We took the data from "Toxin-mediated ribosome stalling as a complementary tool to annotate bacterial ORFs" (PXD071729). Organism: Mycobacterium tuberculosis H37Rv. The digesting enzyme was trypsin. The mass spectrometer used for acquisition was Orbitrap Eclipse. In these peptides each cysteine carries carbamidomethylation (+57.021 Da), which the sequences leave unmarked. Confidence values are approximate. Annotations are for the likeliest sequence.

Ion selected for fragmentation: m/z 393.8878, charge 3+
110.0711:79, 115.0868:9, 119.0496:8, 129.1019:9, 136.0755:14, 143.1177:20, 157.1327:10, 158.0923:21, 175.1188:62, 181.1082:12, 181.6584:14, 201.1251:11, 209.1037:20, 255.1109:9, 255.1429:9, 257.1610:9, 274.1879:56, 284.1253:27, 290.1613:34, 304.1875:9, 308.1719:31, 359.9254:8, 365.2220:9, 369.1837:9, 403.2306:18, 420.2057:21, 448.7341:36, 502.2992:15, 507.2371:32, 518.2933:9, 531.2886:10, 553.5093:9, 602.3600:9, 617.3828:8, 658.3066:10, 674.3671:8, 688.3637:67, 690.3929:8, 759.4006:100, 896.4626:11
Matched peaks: 175.1188 y1; 274.1879 y2; 403.2306 y3; 502.2992 y4; 688.3637 y6; 759.4006 y7; 896.4626 y8; 448.7341 y8^2; 158.0923 y1-NH3; 257.1610 y2-NH3; 143.1177 a2; 181.1082 HA-CO internal; 209.1037 HA internal; 308.1719 GIH internal; 110.0711 Imm-H
Best hit: IGIHAGEVEVR (prob. 0.99)
Mods: none
Calculated mass: 1178.6408 Da
Error: +0.7 ppm
Explained intensity: 64%
Protein match: Bifunctional lipase/adenylate cyclase LipJ (lipJ, O07732)
Measured neutral mass: 1178.642 Da
Stretches of unproven order: I1-I3, G6-E7